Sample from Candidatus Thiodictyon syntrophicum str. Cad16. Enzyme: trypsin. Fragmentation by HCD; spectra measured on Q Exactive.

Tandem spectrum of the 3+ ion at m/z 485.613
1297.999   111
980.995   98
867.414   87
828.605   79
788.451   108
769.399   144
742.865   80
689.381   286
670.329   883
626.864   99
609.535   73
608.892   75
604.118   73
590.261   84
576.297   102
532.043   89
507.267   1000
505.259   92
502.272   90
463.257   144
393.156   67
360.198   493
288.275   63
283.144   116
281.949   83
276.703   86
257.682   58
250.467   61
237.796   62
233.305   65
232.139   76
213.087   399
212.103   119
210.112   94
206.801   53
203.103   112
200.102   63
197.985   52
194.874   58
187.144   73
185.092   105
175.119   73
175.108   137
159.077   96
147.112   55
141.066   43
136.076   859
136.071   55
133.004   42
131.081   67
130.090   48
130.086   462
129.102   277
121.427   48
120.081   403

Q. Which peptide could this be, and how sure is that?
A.
1) TTLTLHVIAETQK	very strong

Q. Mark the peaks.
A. y1 (147.112), y4 (505.259), y5 (576.297), y6 (689.381), y7 (788.451), y8^2 (463.257), y11^2 (626.864), b2 (203.103), y1-H2O (129.102), y1-NH3 (130.086), b2-H2O (185.092), a2 (175.108)
Likely interfering peptide: GTAQNPDVYFQGR (3+, m/z 484.90): b2 (159.077), y1 (175.119), y2 (232.139), y3 (360.198), y4 (507.267), y5 (670.329), y6 (769.399)